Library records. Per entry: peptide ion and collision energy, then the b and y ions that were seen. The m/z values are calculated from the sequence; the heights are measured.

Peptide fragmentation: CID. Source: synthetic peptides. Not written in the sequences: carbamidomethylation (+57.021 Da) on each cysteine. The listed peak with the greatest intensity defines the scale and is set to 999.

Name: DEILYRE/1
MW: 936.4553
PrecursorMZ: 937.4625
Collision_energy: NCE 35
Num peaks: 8
358.161 50 b3
467.225 10 y3
471.245 30 b4
580.309 30 y4
634.308 10 b5
693.393 460 y5
790.409 140 b6
822.436 999 y6

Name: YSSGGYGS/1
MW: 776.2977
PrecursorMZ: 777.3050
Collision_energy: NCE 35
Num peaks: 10
326.135 63 y3
338.135 25 b3
383.156 63 y4
395.156 13 b4
440.178 164 y5
452.178 278 b5
527.210 645 y6
614.242 114 y7
615.241 999 b6
672.262 468 b7

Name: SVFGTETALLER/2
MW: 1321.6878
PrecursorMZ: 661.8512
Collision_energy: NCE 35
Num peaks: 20
304.162 70 y2
334.176 30 b3
391.198 20 b4
417.246 170 y3
492.245 30 b5
530.330 160 y4
568.801 999 y10^2
601.367 120 y5
618.335 30 y11^2
621.288 50 b6
702.414 160 y6
722.336 30 b7
793.373 30 b8
831.457 160 y7
906.457 50 b9
932.505 80 y8
989.526 170 y9
1019.541 40 b10
1136.595 160 y10
1148.583 20 b11

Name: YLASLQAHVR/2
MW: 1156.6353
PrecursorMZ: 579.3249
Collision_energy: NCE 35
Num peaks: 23
175.119 60 y1
274.187 110 y2
277.155 350 b2
305.675 20 y5^2
348.192 90 b3
362.217 30 y6^2
405.733 150 y7^2
411.246 200 y3
435.224 60 b4
441.251 909 y8^2
442.735 10 b8^2
482.283 380 y4
497.793 190 y9^2
548.308 90 b5
610.342 639 y5
676.366 70 b6
723.426 290 y6
747.404 40 b7
810.458 490 y7
881.495 999 y8
884.462 130 b8
983.531 160 b9
994.579 20 y9

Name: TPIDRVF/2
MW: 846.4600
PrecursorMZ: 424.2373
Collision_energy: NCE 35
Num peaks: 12
166.086 50 y1
199.108 90 b2
292.164 20 b5^2
312.192 50 b3
325.187 100 y5^2
341.698 80 b6^2
373.713 999 y6^2
536.283 280 y4
583.320 20 b5
649.367 370 y5
682.388 70 b6
746.420 50 y6

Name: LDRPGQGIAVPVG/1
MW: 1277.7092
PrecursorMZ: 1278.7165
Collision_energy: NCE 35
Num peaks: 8
667.352 10 b6
724.374 10 b7
894.504 20 y10
908.495 40 b9
1007.563 80 b10
1050.605 999 y11
1165.632 10 y12
1203.684 50 b12

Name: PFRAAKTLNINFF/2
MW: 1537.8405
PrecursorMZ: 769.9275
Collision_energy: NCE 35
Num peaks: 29
313.155 214 y2
386.727 36 b7^2
401.230 196 b3
427.198 125 y3
443.269 107 b8^2
472.267 125 b4
498.779 54 y8^2
500.290 125 b9^2
534.298 161 y9^2
540.282 232 y4
543.304 500 b5
556.832 731 b10^2
569.816 143 y10^2
613.854 749 b11^2
647.867 161 y11^2
654.325 178 y5
671.399 714 b6
687.388 999 b12^2
721.401 321 y12^2
868.456 161 y7
885.531 500 b8
996.551 161 y8
999.573 500 b9
1067.588 36 y9
1112.657 696 b10
1138.625 89 y10
1226.700 125 b11
1294.727 18 y11
1373.769 18 b12

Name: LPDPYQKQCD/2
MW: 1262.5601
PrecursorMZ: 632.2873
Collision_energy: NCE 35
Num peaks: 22
211.144 30 b2
294.075 120 y2
326.171 210 b3
339.647 10 y5^2
421.179 20 y6^2
422.134 60 y3
423.224 30 b4
469.705 260 y7^2
485.753 230 b8^2
527.219 220 y8^2
550.229 260 y4
565.769 340 b9^2
575.745 999 y9^2
586.287 190 b5
678.288 110 y5
714.346 160 b6
841.351 80 y6
842.441 150 b7
938.404 629 y7
970.499 130 b8
1053.431 140 y8
1150.483 20 y9

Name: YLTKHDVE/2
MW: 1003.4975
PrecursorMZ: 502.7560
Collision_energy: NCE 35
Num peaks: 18
148.060 70 y1
247.129 170 y2
250.111 80 y4^2
253.652 50 b4^2
277.155 240 b2
362.156 20 y3
364.682 150 y6^2
378.202 80 b3
379.695 120 b6^2
421.224 80 y7^2
429.229 999 b7^2
506.297 10 b4
627.310 90 y5
643.356 30 b5
728.357 889 y6
758.383 350 b6
841.441 40 y7
857.452 190 b7

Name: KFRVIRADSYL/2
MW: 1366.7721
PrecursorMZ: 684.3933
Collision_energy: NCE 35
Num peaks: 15
400.766 60 b6^2
432.272 40 b3
436.285 30 b7^2
493.798 999 b8^2
531.340 20 b4
537.314 60 b9^2
546.812 70 y9^2
568.261 10 y5
618.846 150 b10^2
620.346 80 y10^2
644.424 30 b5
724.362 20 y6
837.446 40 y7
936.515 100 y8
1092.616 10 y9

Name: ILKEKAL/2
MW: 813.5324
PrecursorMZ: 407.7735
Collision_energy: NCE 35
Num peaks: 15
132.102 50 y1
203.139 50 y2
227.175 220 b2
294.689 190 y5^2
306.708 10 b5^2
331.234 40 y3
342.226 160 b6^2
351.231 290 y6^2
355.270 30 b3
460.277 150 y4
484.313 40 b4
588.372 999 y5
612.408 80 b5
683.445 120 b6
701.456 220 y6